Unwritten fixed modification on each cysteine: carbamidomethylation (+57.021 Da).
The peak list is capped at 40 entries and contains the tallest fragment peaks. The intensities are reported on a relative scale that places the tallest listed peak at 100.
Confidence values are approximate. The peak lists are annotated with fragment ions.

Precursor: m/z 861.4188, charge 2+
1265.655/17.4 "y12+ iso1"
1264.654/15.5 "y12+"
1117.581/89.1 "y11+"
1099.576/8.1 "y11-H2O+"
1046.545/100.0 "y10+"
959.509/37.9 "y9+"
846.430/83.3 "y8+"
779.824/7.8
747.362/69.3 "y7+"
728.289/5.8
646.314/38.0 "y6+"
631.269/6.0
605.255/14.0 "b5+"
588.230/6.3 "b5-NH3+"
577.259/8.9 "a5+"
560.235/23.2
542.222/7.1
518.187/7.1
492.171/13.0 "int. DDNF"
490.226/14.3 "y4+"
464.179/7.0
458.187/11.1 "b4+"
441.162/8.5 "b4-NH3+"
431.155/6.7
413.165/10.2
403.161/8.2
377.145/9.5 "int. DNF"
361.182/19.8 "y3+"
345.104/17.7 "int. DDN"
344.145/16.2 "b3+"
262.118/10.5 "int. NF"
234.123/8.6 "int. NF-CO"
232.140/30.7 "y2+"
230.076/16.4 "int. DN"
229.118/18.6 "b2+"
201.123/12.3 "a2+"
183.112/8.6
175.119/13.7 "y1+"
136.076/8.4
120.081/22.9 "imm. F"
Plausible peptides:
- LDDNFASIVTGVEQ[Deamidated]GR, 0.99
Modifications: deamidation on Q14 | Elemental formula: C73H116N20O28 | Bond coverage: 13 of 15 | From protein: Potassium-transporting ATPase alpha chain 1 (ATP4A, P20648) | Protein positions: 762-777 | Species: Homo sapiens

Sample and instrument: Material from Homo sapiens was analysed. Recorded for this sample: clinical group: rheumatoid arthritis; material: CD14+ monocytes; treatment: tocilizumab; time: 4 months; method: LC-MS/MS Q Exactive. Fragmentation technique: HCD.